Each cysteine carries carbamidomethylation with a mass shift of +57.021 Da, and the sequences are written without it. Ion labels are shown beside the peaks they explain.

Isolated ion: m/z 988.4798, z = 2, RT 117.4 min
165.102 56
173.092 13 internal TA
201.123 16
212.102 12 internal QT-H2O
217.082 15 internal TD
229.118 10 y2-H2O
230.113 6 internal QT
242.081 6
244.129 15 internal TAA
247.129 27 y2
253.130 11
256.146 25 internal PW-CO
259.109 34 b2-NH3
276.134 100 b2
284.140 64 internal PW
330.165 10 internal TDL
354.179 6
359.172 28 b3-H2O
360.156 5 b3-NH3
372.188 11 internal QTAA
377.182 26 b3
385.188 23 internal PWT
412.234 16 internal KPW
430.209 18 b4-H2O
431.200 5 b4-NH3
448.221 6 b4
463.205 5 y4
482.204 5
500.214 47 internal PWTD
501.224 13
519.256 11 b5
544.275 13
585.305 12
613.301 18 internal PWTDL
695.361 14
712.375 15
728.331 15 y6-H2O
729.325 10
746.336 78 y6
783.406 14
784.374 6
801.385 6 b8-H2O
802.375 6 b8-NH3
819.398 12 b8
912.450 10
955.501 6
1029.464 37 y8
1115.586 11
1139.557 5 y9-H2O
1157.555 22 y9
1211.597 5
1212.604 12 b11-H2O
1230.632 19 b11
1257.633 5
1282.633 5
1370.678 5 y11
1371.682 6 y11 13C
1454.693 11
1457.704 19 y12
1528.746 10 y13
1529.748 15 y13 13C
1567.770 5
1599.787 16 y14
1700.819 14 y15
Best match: FQTAASNVKPWPWTDLD (confident, 99%)
Explained intensity: 77% | Cleavages seen: 10 of 16 | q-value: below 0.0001 | Source protein: DUF4389 domain-containing protein (SPO0456, Q5LW86) | Taxon: Ruegeria pomeroyi | Residues whose order the peaks leave open: F1-Q2, N7-V8, P10-W11, P12-W13, T14-D15, L16-D17

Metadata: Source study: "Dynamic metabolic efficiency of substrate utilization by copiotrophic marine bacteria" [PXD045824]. Organisms in this study: Alteromonas macleodii and Ruegeria pomeroyi DSS-3. Recorded for this sample: strain: DSS-3; material: cells; medium: acetate. The protein sample was treated with trypsin for digestion. The experiment used Orbitrap Fusion as its mass spectrometer.